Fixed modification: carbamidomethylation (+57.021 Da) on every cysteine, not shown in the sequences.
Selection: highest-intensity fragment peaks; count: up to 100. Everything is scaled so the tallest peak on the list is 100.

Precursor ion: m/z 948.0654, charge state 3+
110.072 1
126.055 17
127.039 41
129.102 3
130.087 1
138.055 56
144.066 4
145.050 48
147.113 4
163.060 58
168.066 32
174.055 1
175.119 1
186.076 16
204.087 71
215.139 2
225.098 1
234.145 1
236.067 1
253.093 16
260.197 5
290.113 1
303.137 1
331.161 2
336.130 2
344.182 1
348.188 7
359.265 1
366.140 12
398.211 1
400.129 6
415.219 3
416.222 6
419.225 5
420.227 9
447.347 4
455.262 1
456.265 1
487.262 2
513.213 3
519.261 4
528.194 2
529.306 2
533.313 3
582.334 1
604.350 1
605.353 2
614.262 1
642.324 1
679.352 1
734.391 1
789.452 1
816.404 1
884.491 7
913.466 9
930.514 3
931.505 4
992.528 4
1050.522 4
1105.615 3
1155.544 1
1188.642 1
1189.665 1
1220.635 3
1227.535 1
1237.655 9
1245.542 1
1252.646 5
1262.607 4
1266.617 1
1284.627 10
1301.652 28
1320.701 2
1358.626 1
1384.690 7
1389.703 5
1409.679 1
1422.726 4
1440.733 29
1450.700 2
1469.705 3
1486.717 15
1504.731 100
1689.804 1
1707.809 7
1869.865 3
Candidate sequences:
* DHM[+15.9949]ITN[+1540.5285]NTVLK 90%
Modified residues: oxidation on M3 and an N-glycan of composition HexNAc2Hex7 on N6
Formula: C112H188N18O64S
Monoisotopic mass: 2841.1731 Da
Bond coverage: 7 of 10
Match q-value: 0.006
Observed mass: 2841.174 Da
Residues whose order the peaks leave open: D1-H2, N6-T8
What each peak is: 110.072: immonium H, 129.102: y1-H2O, 130.087: y1-NH3, 138.055: HexNAc fragment oxonium, 144.066: HexNAc fragment oxonium, 147.113: y1, 168.066: HexNAc-2H2O oxonium, 186.076: HexNAc-H2O oxonium, 204.087: HexNAc oxonium, 215.139: internal IT, 225.098: a2, 253.093: b2, 260.197: y2, 336.130: b3-CH4SO, 359.265: y3, 366.140: HexHexNAc oxonium, 400.129: b3, 513.213: b4, 528.194: Hex2HexNAc oxonium, 614.262: b5, 789.452: y7, 1155.544: b10, 1301.652: Y0, 1504.731: Y1, 1707.809: Y2, 1869.865: Y3

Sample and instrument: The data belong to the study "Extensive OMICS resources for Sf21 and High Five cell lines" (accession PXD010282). Species in the dataset: Spodoptera frugiperda and Trichoplusia ni. Experimental condition: strain: Sf21; material: cells; extract: tryptic peptides, high pH reversed-phase prefractionated; method: MaxQuant Andromeda peak list, HCD FTMS. The digesting enzyme was trypsin. The peak lists were processed by MaxQuant, which moves fragments of known charge to their 1+ m/z.